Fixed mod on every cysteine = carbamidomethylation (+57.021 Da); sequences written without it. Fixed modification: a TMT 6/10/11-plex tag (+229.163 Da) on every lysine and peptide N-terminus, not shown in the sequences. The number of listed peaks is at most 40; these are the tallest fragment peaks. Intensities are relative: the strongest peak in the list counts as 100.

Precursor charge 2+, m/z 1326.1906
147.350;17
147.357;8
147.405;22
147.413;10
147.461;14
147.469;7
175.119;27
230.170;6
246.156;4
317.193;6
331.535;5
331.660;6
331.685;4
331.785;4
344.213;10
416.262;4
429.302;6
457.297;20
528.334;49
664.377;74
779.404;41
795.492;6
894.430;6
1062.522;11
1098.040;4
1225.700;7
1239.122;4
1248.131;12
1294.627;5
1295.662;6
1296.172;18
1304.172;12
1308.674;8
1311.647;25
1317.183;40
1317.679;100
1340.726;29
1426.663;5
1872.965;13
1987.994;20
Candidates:
1. NLAPGLSTLEDFNRDDFTVAAR, 99%
Modified residues: only the fixed ones
Molecular formula: C113[13C]4H184N31[15N]O38
Monoisotopic mass: 2650.3554 Da
Matched intensity: 77%
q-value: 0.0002
Source protein: Amino acid ABC transporter substrate-binding protein (DQK91_17565, A0A6P1ZCS0)
Position in protein: 140-161
Identified fragments:
175.119  y1
230.170  intact tag
246.156  y2
317.193  y3
344.213  b1
416.262  y4
429.302  a2
457.297  b2
528.334  b3
664.377  y6
779.404  y7
795.492  b6
894.430  y8
1062.522  y19++
1098.040  y20++
1225.700  b10
1239.122  b21++
1294.627  y11-NH3
1311.647  y11
1317.183  p-H2O++
1317.679  p-NH3++
1340.726  b11
1426.663  y12
1872.965  b15
1987.994  b16

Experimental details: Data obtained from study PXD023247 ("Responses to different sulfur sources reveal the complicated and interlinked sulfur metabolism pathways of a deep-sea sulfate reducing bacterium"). The sample was taken from Oceanidesulfovibrio marinus. Experimental condition: run type: fraction series; strain: CS1; material: cells. Cleavage enzyme: trypsin. Mass spectrometer Q Exactive Plus, fragmentation HCD.